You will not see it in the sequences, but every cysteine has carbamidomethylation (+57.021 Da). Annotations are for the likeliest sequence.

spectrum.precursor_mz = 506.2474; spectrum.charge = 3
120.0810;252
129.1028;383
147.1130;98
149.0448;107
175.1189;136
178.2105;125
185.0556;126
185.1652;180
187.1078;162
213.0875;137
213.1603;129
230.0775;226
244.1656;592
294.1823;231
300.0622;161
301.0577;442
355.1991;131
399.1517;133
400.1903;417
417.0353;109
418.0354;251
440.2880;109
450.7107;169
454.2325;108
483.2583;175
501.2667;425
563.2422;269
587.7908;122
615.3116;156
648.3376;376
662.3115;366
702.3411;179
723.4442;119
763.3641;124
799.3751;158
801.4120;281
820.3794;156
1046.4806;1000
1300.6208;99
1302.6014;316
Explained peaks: {"120.0810": "immonium F", "129.1028": "y1-H2O+", "147.1130": "y1+", "230.0775": "b2+", "244.1656": "y2+", "355.1991": "y3-NH3+", "399.1517": "int PEGD", "454.2325": "b4-NH3+", "483.2583": "y4-H2O+", "501.2667": "y4+", "587.7908": "y10++", "648.3376": "y5+", "763.3641": "y6+", "820.3794": "y7+", "1046.4806": "y9+"}
Leading candidate: DNLKPEGDFEQPK (confidence 99%)
Theoretical neutral mass: 1515.7205 Da; Precursor error: -0.1 ppm; Intensity explained: 47%; Bonds covered: 9 of 12; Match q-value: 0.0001

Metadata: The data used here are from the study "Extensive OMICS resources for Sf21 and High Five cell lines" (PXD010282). Organisms in this study: Spodoptera frugiperda and Trichoplusia ni. Recorded for this sample: strain: High Five; material: cells; extract: tryptic peptides, high pH reversed-phase prefractionated; method: MaxQuant Andromeda peak list, HCD FTMS. The peptides result from digestion with trypsin. Fragment m/z values are singly charged equivalents where a charge could be assigned, and as recorded otherwise.